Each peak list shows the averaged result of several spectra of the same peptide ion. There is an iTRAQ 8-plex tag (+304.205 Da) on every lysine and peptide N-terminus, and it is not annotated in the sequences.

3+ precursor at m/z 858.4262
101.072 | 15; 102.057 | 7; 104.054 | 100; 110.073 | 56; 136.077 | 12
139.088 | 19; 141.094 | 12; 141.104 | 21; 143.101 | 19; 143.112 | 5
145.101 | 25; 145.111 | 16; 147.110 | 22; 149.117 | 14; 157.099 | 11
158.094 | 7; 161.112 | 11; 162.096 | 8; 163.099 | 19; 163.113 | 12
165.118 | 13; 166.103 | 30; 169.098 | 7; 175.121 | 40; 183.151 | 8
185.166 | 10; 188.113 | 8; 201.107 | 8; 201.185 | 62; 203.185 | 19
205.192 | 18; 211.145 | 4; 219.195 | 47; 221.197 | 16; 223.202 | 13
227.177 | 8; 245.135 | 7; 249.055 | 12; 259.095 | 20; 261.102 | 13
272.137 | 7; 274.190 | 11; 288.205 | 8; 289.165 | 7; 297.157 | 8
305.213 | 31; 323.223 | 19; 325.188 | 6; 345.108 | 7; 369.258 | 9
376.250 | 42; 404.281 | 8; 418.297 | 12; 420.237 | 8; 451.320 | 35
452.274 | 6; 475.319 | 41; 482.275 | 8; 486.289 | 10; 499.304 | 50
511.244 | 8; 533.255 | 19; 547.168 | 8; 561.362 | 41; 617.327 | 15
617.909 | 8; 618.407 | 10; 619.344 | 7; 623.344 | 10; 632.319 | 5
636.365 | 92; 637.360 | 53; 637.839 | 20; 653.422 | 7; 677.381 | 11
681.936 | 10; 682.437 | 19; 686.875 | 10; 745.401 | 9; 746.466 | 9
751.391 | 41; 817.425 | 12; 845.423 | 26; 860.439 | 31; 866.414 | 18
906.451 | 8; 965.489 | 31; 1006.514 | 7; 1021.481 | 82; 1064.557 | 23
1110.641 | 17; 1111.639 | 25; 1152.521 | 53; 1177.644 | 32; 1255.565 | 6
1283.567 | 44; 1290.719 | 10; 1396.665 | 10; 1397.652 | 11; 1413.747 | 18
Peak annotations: {"175.121": "y1", "289.165": "y2", "499.304": "y4", "636.365": "y5", "751.391": "y6", "866.414": "y7", "965.489": "y8", "1064.557": "y9", "1177.644": "y10", "1290.719": "y11", "376.250": "b1", "475.319": "b2", "677.381": "b4", "906.451": "b6", "1021.481": "b7", "1152.521": "b8", "1283.567": "b9", "1396.665": "b10", "158.094": "y1-NH3", "272.137": "y2-NH3", "482.275": "y4-NH3", "619.344": "y5-NH3", "637.360": "y11-NH3 2+", "1255.565": "a9", "183.151": "int. PI-CO", "211.145": "int. PI", "227.177": "int. IL", "245.135": "int. MI", "325.188": "int. PIN", "345.108": "int. DND", "104.054": "immonium M", "110.073": "immonium H", "305.213": "cleaved tag", "1397.652": "b10 M+1"}
Top candidate: AVSDNDDMMILVVDDHPINR (very strong, 99%)
PTMs: only the fixed ones | Formula: C101[13C]7H177N30[15N]O37S2 | Calculated mass: 2572.2568 Da | Matched intensity: 49% | Taxon: Escherichia coli

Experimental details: Organism(s): Escherichia coli. The peptide ions were fragmented by HCD.